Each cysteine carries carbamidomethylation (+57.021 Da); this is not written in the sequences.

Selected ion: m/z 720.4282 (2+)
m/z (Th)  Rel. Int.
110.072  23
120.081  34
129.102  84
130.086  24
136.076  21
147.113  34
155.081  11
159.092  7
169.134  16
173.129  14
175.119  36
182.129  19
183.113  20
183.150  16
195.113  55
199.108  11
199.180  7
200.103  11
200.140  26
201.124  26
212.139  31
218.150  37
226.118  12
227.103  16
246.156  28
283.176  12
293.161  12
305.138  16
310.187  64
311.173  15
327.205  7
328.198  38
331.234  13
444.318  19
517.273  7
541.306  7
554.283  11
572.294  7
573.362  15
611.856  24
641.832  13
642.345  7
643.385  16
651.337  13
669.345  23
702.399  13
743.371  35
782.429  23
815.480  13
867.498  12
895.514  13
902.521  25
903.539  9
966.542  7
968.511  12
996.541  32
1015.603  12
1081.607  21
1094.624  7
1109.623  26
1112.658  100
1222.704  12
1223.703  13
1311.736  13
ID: KAQPLSLEELLAK - 0.99
Measured neutral mass: 1438.842 Da
Peak annotations: 129.102 y1-H2O, 130.086 y1-NH3, 147.113 y1, 182.129 b2-H2O, 183.113 b2-NH3, 200.103 int(AQ), 200.140 b2, 201.124 y2-NH3, 218.150 y2, 226.118 int(QP), 310.187 b3-H2O, 311.173 b3-NH3, 328.198 b3, 331.234 y3, 444.318 y4, 573.362 y5, 611.856 b11^2+, 669.345 int(PLSLEE), 702.399 y6, 867.498 b8, 902.521 y8, 996.541 b9, 1015.603 y9, 1109.623 b10, 1112.658 y10, 1222.704 b11, 1223.703 b11 iso1

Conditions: The sample under study is from Homo sapiens. Fragmentation = HCD.